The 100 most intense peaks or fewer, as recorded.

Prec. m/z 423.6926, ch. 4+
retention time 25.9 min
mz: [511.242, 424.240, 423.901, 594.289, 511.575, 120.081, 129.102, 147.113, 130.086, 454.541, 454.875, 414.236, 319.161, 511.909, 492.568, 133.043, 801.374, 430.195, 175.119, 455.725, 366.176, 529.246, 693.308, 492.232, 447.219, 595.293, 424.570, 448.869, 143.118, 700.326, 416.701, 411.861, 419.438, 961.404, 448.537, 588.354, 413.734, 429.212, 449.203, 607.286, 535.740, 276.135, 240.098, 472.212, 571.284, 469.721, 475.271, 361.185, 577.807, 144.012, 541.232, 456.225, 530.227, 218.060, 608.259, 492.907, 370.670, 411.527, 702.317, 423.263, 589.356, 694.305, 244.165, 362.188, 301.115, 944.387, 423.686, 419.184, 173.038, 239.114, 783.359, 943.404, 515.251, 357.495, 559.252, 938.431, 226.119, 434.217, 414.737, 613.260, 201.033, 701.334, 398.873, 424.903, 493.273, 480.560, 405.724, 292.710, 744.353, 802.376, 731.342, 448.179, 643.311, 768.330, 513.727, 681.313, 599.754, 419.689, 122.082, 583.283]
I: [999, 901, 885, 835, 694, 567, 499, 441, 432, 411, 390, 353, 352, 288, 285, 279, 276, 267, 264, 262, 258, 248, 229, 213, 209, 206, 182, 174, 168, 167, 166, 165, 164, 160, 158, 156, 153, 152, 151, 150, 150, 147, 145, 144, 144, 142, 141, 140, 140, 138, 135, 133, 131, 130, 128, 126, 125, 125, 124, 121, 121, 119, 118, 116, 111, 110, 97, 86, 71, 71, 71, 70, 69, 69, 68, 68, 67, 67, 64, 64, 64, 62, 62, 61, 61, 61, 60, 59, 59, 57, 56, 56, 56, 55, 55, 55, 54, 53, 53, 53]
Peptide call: C(cam)GLERDETHFQGDK 99%
Chemical formula: C69H106N22O26S
Monoisotopic mass: 1690.7369 Da
Protein match: Zinc finger protein 646 (ZNF646, O15015)
Location: 739-752
Observed mass: 1690.741 Da
Stretches of unproven order: R5-E7, G12-D13
Matched peaks: imm F = 120.081 | y1-18 = 129.102 | y1-17 = 130.086 | a1 = 133.043 | y1 = 147.113 | b2 = 218.060 | internal-TH = 239.114 | internal-FQ = 276.135 | internal-QGD = 301.115 | y3 = 319.161 | y6^2+ = 366.176 | y10^3+ = 411.527 | y10^3+ M+1 = 411.861 | y7^2+ = 416.701 | parent-18^4+ = 419.184 | parent-17^4+ = 419.438 | parent-17^4+ M+1 = 419.689 | y4-18 = 429.212 | y4-17 = 430.195 | y4 = 447.219 | internal-FQGD = 448.179 | y11^3+ = 454.541 | y11^3+ M+1 = 454.875 | y8-18^2+ = 472.212 | y12^3+ = 492.232 | y12^3+ M+1 = 492.568 | y12^3+ M+2 = 492.907 | y13^3+ = 511.242 | y13^3+ M+1 = 511.575 | y13^3+ M+2 = 511.909 | y9-17^2+ = 530.227 | y5 = 594.289 | y5 M+1 = 595.293 | y11^2+ = 681.313 | y6 = 731.342 | b8-17 = 944.387 | b8 = 961.404

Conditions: The sample was taken from Homo sapiens. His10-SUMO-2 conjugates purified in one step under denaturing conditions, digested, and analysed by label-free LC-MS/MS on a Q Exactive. Recorded for this sample: strain: U2OS; treatment: hydroxyurea; time: 24 h; extract: His10-SUMO-2 conjugate purification (denaturing). Digestion protease: trypsin. The spectra were recorded with HCD fragmentation.